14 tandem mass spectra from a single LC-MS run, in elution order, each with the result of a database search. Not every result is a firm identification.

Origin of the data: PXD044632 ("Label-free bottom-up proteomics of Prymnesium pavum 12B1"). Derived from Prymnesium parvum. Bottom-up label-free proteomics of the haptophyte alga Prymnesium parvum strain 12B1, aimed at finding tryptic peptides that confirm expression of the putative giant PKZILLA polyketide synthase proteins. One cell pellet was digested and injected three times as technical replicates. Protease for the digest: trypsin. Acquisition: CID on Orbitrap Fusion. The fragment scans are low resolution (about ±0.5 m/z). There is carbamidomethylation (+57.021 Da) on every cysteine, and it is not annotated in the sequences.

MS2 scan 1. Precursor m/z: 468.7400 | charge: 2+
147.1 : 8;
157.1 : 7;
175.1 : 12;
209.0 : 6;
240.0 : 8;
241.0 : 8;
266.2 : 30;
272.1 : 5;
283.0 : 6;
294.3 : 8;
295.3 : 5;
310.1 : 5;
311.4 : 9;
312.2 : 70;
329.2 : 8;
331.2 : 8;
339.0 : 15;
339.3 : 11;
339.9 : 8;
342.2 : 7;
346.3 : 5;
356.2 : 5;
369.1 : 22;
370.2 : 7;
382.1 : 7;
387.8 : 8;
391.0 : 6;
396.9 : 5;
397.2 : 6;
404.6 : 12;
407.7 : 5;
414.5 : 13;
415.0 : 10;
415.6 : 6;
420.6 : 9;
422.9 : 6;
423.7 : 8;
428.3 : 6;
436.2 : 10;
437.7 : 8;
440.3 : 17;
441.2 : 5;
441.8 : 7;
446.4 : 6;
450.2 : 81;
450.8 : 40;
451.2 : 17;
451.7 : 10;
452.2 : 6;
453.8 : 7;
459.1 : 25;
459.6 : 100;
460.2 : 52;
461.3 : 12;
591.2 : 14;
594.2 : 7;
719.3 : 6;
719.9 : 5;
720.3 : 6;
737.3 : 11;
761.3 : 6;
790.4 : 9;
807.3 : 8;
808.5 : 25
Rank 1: KAEFDQAK
Probability: 85%
Competing matches: none
Modifications: none
Source protein: RNA polymerase-associated protein CTR9 homolog (AB1Y20_005386, A0AB34J452)
Position in protein: 123-130
Observed mass: 935.465 Da
Residues whose order the peaks leave open: E3-D5, Q6-A7
Fragment assignments:
ion	m/z
prec-H2O 2+	459.6
b3-NH3	312.2
y7	808.5
y6 2+	369.1
b5	591.2
y6	737.3
b7	790.4
y1	147.1
y3	346.3

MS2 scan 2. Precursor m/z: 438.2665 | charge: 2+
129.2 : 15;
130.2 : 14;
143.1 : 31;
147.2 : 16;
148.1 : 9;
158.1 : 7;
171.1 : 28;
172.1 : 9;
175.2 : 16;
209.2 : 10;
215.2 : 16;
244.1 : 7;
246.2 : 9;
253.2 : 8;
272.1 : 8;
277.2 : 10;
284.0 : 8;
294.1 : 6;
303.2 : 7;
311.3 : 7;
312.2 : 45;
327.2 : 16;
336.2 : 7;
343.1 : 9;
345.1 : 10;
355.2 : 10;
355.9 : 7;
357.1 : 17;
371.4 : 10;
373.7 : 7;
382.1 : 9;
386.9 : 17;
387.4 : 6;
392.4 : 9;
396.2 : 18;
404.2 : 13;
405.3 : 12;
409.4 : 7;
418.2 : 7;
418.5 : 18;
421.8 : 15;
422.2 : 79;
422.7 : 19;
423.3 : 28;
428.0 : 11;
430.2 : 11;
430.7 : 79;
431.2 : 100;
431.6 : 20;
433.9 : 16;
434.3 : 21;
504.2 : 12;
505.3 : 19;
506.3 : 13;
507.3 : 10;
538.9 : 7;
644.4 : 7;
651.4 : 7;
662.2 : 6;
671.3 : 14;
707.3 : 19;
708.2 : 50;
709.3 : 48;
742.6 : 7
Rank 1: none found
Observed mass: 874.518 Da

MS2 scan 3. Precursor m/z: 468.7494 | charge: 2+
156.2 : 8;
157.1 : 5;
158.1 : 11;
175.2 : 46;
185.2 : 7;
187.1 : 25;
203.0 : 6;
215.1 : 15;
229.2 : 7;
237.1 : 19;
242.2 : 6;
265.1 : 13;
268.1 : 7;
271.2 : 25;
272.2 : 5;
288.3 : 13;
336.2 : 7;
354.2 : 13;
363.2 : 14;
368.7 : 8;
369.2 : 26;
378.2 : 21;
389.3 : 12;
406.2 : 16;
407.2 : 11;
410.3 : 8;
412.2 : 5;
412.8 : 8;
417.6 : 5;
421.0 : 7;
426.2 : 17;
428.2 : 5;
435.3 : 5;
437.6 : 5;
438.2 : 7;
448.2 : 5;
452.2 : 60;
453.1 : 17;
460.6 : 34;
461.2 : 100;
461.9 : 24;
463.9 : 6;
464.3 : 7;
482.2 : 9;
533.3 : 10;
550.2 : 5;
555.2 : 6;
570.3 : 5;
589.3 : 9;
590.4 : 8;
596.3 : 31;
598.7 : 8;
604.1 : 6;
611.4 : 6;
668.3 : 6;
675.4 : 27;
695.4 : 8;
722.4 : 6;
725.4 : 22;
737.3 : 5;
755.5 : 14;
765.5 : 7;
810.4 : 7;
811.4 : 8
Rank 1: no reliable match
Observed mass: 935.484 Da

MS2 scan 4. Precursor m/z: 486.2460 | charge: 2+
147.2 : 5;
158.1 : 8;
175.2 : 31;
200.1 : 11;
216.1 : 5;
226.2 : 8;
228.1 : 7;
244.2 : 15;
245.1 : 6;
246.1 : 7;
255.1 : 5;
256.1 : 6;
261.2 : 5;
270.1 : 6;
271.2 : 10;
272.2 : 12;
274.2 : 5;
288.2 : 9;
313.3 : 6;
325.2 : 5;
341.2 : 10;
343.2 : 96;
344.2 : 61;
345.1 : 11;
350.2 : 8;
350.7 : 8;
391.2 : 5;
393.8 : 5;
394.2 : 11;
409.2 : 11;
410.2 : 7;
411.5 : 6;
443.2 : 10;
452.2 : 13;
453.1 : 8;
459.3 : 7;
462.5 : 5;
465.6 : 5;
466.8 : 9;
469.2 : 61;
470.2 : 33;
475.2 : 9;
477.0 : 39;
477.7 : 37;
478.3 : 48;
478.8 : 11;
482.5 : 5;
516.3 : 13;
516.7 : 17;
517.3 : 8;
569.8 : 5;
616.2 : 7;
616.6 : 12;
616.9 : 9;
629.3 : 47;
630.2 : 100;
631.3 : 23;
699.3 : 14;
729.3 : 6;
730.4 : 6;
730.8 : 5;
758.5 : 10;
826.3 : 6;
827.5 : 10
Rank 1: SAIGGGADPAR
Probability: 25%
Competing matches: KPGGDSSPAR - 5%
Different peptides fit this precursor.
Observed mass: 970.477 Da
Fragment assignments for the leading candidate:
ion	m/z
y3	343.2
b8	629.3
prec-H2O 2+	477.0
y1	175.2
a3	244.2
b3	272.2
b6	443.2
y1-NH3	158.1
y8 2+	350.7
y2-H2O	228.1
y2	246.1
y3-H2O	325.2

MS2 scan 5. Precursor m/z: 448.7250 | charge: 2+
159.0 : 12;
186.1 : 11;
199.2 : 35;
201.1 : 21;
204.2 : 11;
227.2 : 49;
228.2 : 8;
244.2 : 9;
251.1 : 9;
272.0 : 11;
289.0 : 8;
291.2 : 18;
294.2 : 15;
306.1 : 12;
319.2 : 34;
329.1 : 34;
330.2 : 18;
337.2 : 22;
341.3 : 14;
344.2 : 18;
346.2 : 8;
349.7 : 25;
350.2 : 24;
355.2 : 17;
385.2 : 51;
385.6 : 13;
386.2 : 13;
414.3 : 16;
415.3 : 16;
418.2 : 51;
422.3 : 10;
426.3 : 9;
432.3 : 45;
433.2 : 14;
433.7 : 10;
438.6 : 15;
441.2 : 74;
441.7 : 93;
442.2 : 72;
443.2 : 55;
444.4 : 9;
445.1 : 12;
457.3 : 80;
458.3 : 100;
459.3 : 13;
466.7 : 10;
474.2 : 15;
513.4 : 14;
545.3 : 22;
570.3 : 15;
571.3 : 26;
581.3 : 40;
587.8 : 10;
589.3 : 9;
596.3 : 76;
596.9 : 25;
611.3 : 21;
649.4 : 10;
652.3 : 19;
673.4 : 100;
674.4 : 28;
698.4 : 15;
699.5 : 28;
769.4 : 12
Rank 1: unidentified
Observed mass: 895.435 Da

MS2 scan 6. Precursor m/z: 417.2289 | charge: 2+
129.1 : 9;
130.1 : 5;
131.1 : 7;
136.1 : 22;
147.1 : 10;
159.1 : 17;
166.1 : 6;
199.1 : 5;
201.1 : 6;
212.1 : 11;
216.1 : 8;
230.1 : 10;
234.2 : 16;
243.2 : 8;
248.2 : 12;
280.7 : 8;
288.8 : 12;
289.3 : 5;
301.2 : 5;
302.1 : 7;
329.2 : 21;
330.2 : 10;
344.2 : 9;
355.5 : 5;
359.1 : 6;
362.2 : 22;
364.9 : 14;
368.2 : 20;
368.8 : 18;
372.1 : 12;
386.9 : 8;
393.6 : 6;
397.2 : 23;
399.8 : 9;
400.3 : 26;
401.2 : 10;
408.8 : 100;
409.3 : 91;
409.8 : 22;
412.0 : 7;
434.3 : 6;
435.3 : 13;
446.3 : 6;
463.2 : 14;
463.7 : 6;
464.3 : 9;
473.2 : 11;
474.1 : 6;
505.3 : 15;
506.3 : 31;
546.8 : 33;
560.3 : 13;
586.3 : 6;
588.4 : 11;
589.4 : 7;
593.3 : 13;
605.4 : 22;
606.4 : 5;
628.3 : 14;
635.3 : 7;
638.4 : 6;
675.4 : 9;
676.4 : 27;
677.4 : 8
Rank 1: ASAMTPKK
Probability: 55%
Competing matches: none
Observed mass: 832.443 Da
Fragment assignments:
ion	m/z
b2	159.1
y3	372.1
b3-H2O	212.1
y4	473.2
y1	147.1
b3	230.1
y1-H2O	129.1
y6	675.4
a2	131.1
y5-H2O	586.3

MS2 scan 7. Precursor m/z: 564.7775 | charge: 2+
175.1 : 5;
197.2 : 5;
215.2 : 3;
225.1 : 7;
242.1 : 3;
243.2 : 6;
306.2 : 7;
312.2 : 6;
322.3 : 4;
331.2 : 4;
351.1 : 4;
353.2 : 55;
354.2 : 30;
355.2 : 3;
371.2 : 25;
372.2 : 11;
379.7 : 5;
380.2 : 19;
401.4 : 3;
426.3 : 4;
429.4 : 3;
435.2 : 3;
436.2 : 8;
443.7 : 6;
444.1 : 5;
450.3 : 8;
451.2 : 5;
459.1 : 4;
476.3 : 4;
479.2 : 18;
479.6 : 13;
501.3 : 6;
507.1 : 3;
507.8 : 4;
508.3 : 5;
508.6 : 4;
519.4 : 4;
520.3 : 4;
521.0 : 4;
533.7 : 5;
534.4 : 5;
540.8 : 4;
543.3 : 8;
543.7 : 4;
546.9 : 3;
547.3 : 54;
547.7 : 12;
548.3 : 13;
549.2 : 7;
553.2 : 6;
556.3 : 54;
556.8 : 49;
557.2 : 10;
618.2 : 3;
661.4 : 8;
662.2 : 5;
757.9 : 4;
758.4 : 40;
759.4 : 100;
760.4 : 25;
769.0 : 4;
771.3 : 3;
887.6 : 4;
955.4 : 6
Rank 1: not identified
Observed mass: 1127.540 Da

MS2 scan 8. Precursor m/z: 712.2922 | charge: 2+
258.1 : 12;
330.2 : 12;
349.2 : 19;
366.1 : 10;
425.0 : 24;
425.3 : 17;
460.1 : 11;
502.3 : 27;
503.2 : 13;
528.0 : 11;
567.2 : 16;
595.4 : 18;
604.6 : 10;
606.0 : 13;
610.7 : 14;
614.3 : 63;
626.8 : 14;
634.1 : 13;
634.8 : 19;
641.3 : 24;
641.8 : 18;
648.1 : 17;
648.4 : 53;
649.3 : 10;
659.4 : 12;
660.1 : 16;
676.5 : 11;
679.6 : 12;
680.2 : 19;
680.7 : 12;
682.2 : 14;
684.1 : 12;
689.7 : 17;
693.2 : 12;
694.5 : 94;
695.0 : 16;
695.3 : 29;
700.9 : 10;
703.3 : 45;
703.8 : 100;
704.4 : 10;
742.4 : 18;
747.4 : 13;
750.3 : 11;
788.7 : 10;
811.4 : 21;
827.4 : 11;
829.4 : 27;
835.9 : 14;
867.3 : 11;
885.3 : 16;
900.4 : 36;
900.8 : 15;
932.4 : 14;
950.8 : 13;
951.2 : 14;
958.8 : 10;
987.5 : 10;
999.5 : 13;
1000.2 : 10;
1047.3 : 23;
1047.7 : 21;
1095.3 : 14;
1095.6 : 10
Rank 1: AAAYM[+15.9949]AM[+15.9949]EQYDK
Probability: 95%
Competing matches: none
Modifications: oxidation on M5 and oxidation on M7
Source protein: Uncharacterized protein (AB1Y20_005325, A0AB34J5M3)
Position in protein: 591-602
Observed mass: 1422.570 Da
Residues whose order the peaks leave open: E8-Q9, Y10-K12
Fragment assignments:
ion	m/z
prec-H2O 2+	703.8
y7	900.4
y6	829.4
y8	1047.3
y6-H2O	811.4
a4	349.2
b7	742.4
b6	595.4
y3	425.3
y5	682.2
b9	999.5
y9 2+	606.0

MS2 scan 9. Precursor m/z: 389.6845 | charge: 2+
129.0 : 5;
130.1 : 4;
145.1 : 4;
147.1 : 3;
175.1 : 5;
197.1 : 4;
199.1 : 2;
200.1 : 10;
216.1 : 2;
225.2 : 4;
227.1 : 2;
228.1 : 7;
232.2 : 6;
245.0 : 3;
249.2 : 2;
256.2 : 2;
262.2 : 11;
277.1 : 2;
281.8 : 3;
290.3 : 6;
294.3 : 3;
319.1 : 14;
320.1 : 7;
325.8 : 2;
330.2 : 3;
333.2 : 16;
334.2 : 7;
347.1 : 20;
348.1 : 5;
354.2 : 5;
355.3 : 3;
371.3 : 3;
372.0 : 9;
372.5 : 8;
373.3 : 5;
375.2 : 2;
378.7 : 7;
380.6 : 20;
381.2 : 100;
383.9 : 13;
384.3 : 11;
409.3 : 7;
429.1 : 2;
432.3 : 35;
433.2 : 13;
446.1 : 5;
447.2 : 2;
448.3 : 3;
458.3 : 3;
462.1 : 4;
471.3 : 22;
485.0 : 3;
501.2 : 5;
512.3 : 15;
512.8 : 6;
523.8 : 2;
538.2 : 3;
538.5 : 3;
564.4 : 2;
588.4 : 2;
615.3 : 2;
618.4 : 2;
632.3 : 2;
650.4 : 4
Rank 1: AGAM[+15.9949]WAR
Probability: 65%
Competing matches: none
Observed mass: 777.354 Da
Fragment assignments:
ion	m/z
y3	432.3
prec-H2O 2+	380.6
b4	347.1
a4	319.1
y3 iso1	433.2
b3	200.1
y1	175.1
b2	129.0
y5	650.4

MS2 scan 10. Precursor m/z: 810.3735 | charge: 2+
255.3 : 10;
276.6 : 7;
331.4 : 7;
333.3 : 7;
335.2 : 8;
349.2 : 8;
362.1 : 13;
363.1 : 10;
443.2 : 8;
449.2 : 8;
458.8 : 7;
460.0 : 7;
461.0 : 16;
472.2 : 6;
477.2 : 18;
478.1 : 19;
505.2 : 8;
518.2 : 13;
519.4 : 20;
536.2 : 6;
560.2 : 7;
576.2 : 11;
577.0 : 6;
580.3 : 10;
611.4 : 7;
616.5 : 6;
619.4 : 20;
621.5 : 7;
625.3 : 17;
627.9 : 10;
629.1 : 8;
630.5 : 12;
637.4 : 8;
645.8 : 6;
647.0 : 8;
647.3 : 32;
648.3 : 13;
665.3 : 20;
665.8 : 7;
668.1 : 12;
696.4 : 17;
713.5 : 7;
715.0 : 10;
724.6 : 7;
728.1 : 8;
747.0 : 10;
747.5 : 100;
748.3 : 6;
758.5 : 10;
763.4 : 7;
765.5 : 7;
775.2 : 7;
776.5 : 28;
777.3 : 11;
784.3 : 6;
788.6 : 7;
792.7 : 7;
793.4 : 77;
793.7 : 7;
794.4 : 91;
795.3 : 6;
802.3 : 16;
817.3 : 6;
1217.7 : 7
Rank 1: unassigned
Observed mass: 1618.732 Da

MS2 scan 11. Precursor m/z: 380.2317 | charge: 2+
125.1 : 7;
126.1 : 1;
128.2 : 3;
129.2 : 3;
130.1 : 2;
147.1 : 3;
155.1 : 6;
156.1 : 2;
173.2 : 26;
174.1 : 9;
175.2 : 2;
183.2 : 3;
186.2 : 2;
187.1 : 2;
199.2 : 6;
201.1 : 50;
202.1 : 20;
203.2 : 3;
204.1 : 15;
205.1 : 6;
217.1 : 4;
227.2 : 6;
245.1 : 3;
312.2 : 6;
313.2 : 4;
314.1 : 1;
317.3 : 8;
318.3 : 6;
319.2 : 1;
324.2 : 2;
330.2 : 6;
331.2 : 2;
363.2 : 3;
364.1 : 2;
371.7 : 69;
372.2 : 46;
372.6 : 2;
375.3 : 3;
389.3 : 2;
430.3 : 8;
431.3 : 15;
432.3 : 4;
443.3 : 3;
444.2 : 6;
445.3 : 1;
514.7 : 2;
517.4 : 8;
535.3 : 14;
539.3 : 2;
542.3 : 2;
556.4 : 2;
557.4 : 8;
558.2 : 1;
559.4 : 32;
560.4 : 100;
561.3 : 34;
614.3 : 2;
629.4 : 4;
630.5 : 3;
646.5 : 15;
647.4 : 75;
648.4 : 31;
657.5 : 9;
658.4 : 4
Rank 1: LSELLGK
Probability: 95%
Competing matches: none
Modifications: none
Observed mass: 758.449 Da
Residues whose order the peaks leave open: none
Fragment assignments:
ion	m/z
prec-H2O 2+	371.7
b2	201.1
prec-NH3 2+	372.2
y5	559.4
a2	173.2
y6	646.5
y2	204.1
y4	430.3
y3	317.3
b3-H2O	312.2
b3	330.2
y6-NH3	629.4
b2-H2O	183.2
b4	443.3
y1	147.1
b5	556.4
y5-NH3	542.3

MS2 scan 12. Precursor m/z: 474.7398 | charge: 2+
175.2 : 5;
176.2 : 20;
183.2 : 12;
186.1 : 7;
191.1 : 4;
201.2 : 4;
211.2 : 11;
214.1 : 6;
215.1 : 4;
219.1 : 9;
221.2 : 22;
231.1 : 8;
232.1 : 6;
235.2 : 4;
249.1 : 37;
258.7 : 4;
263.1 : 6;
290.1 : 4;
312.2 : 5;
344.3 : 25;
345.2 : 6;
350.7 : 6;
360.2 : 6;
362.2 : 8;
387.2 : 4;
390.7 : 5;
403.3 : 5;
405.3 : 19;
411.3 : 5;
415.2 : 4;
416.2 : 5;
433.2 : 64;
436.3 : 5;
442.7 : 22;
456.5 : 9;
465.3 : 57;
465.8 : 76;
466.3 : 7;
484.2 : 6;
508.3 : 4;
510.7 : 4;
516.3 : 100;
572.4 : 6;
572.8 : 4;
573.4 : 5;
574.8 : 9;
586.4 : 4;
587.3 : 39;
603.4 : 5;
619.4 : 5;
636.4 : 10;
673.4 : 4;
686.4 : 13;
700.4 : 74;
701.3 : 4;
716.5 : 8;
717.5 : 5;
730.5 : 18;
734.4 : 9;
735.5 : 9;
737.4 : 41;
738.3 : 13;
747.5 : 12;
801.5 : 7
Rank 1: FTLAPEDR
Probability: 90%
Competing matches: none
Modifications: none
Source protein: YncI copper-binding domain-containing protein (AB1Y20_005146, A0AB34J3F4)
Position in protein: 76-83
Observed mass: 947.465 Da
Residues whose order the peaks leave open: P5-E6
Fragment assignments:
ion	m/z
y4	516.3
prec-H2O 2+	465.8
y6	700.4
b4	433.2
y5	587.3
b2	249.1
b3-H2O	344.3
a2	221.2
a4	405.3
b2-H2O	231.1
b3	362.2
y7	801.5
y6 2+	350.7
y1	175.2
b4-H2O	415.2
y4 2+	258.7
y6 iso1	701.3
y2	290.1

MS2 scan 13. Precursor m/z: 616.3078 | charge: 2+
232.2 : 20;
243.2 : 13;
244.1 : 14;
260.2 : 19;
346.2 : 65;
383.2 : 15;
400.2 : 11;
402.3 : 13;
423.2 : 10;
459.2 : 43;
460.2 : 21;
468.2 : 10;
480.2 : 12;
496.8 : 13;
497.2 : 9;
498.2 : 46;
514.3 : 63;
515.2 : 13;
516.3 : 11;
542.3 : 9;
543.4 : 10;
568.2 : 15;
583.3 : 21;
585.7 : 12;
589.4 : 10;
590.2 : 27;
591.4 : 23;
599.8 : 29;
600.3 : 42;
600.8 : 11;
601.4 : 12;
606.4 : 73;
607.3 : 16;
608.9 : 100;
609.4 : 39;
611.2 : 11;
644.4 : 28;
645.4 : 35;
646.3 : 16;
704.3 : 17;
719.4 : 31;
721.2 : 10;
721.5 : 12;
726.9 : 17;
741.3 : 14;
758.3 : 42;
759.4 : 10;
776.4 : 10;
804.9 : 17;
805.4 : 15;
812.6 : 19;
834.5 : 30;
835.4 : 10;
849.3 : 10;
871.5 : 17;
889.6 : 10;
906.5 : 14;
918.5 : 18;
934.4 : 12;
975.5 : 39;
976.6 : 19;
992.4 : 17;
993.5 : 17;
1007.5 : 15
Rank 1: SVGGRGAGASAEGR
Probability: 25%
Competing matches: none
Observed mass: 1230.601 Da
Fragment assignments:
ion	m/z
b6	514.3
y6	590.2
y2	232.2
b11	871.5
b3	244.1
b6 iso1	515.2
b6-NH3	497.2

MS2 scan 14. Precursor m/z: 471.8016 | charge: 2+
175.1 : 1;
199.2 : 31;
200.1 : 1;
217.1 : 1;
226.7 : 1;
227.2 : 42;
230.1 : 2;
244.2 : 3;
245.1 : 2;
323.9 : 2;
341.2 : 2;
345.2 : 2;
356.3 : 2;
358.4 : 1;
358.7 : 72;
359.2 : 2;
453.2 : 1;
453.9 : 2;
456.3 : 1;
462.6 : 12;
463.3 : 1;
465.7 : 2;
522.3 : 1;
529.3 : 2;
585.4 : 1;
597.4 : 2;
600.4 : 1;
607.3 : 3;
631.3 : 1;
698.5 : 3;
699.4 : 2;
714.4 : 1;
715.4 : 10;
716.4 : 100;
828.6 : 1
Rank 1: LLPYIVPK
Probability: 70%
Competing matches: none
Observed mass: 941.589 Da
Fragment assignments:
ion	m/z
y6	716.4
y6 2+	358.7
b2	227.2
a2	199.2
prec-H2O 2+	462.6
y6-H2O	698.5
y2	244.2